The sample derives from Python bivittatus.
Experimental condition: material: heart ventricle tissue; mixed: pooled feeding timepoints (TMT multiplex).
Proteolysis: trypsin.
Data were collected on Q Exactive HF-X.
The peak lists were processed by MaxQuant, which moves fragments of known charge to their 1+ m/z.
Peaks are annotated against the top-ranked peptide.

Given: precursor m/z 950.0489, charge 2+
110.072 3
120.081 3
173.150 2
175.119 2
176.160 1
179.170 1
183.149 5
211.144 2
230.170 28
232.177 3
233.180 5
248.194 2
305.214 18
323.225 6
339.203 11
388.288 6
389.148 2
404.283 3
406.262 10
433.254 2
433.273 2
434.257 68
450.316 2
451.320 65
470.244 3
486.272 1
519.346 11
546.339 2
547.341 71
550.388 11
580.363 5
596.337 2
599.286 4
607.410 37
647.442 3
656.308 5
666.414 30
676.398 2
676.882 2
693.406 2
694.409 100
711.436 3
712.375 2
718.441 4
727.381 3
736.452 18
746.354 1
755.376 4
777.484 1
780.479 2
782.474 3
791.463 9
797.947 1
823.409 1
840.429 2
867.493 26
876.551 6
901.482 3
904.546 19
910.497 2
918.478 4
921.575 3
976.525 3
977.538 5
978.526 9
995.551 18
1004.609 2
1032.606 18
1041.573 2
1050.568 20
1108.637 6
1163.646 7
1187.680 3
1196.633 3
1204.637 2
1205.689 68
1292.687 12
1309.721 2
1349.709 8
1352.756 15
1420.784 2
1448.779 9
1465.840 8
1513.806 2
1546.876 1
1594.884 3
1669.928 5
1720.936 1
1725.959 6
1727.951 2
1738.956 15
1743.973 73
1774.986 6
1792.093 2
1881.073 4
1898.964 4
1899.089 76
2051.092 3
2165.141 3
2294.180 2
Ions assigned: 694.41: b3, 1899.09: prec, 547.34: b2, 1205.69: y8, 434.26: b1, 451.32: y1, 607.41: y3, 666.41: a3, 867.49: y5, 904.55: b5, 736.45: y4, 305.21: tag ion, 1032.61: b6, 995.55: y6, 1352.76: y9, 1292.69: b8, 339.20: internal PIQ, 519.35: a2, 550.39: y2, 406.26: a1, 1448.78: b10, 978.53: y6-NH3, 791.46: b4, 1465.84: y10, 1349.71: b9, 1163.65: b7, 876.55: a5, 1108.64: y7, 183.15: internal PI-CO, 977.54: y6-H2O, 656.31: internal PIQMEG, 599.29: internal PIQME, 718.44: y4-H2O, 120.08: imm F, 470.24: internal PIQM, 1187.68: y8-H2O, 1420.78: a10, 1004.61: a6, 211.14: internal PI, 389.15: internal QME, 676.40: b3-H2O, 676.88: y9 2+, 486.27: internal FPIQ
Top candidate: [TMTpro]-ELFPIQMEGVK[TMTpro]
Confidence in the match: 99%
PTMs: a TMTpro tag on the N-terminus and a TMTpro tag on K11 | Theoretical neutral mass: 1898.0833 Da | Intensity explained: 74% | Bonds covered: 10 of 10 | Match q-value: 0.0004 | Taxon: Python bivittatus | Neutral mass: 1898.083 Da | Residues whose order the peaks leave open: none